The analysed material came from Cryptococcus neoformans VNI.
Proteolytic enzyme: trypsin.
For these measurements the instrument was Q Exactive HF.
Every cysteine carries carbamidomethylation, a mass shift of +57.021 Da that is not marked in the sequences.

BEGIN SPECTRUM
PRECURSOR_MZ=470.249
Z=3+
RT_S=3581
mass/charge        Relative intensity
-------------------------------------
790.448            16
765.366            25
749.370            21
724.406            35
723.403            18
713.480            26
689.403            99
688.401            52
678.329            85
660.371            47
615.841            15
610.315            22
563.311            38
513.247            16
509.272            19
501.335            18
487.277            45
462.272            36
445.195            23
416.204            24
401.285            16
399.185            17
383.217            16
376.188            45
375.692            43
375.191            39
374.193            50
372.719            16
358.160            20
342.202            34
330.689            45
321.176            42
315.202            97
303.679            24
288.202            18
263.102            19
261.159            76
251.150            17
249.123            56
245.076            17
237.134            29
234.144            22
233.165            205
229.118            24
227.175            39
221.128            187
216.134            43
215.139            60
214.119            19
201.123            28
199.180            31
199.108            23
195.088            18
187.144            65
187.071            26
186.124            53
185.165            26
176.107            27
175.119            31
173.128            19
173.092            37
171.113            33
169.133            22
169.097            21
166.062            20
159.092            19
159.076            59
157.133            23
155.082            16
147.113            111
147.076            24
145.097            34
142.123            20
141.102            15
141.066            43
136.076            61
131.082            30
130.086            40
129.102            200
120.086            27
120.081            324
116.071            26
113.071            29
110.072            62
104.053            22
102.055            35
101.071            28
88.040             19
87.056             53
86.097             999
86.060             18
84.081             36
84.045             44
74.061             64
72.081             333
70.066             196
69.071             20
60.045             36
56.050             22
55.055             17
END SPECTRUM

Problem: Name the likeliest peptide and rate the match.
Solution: VHHLFDPTFPAK (99%)

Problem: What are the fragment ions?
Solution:
  86.097 imm L/I
  72.081 imm V
  120.081 imm F
  233.165 int. LF-CO
  129.102 y1-H2O
  70.066 imm P
  221.128 int. TF-CO
  147.113 y1
  315.202 y3
  261.159 int. LF
  74.061 y1++
  110.072 imm H
  249.123 int. TF
  374.193 b3
  660.371 y6
  376.188 int. LFD
  330.689 y6++
  487.277 b4
  130.086 y1-NH3
  375.191 b6++
  84.081 imm K-NH3
  462.272 y4
  171.113 int. PT-CO
  237.134 b2
  201.123 y2-NH3
  199.108 int. PT
  749.370 b6
  169.097 int. PA
  88.040 imm D
  509.272 y9-H2O++
  263.102 int. FD
  251.150 int. HL
  513.247 int. HLFD
  141.102 int. PA-CO

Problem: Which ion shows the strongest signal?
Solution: The ion imm L/I gives the peak at m/z 86.097; it corresponds to the immonium ion of leucine or isoleucine.